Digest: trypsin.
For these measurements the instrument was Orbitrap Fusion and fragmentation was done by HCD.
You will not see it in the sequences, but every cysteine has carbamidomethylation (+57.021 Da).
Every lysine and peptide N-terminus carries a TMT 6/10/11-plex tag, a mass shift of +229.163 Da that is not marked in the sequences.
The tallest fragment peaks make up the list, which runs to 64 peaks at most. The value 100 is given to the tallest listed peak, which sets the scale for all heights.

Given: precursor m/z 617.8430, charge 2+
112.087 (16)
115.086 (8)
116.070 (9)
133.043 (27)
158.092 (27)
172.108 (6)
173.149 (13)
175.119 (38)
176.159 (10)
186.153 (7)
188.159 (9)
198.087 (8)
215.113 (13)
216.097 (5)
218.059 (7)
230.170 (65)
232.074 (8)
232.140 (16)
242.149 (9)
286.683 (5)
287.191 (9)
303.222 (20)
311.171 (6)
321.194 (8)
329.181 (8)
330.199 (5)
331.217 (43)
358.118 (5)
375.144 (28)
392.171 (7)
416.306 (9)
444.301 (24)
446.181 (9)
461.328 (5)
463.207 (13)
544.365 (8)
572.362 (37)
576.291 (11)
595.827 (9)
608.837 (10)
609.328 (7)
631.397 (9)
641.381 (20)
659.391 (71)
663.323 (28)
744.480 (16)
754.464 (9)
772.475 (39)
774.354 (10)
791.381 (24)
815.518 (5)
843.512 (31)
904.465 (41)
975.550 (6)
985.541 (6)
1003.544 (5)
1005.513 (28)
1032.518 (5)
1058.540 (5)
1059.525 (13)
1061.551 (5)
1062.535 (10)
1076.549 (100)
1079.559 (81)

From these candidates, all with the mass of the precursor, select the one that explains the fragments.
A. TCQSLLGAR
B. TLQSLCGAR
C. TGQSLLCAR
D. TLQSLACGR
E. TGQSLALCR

Candidate D: TLQSLACGR. Matches (b and y ions) = 3 for A, 11 for B, 3 for C, 15 for D and 3 for E.

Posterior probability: 99%
Peaks accounted for: imm R-NH3 (112.087) | imm C(cam) (133.043) | y1-NH3 (158.092) | y1 (175.119) | QS-H2O internal (198.087) | y2-NH3 (215.113) | QS internal (216.097) | CG internal (218.059) | whole tag (230.170) | AC internal (232.074) | y2 (232.140) | LQ internal (242.149) | a1 (303.222) | LQS-H2O internal (311.171) | LQS internal (329.181) | b1 (331.217) | y3-NH3 (375.144) | y3 (392.171) | a2 (416.306) | b2 (444.301) | y4-NH3 (446.181) | y4 (463.207) | a3 (544.365) | b3 (572.362) | y5 (576.291) | precursor-H2O^2 (608.837) | precursor-NH3^2 (609.328) | a4 (631.397) | b4-H2O (641.381) | b4 (659.391) | y6 (663.323) | a5 (744.480) | b5-H2O (754.464) | b5 (772.475) | y7-NH3 (774.354) | y7 (791.381) | a6 (815.518) | b6 (843.512) | y8 (904.465) | a7 (975.550) | b7 (1003.544)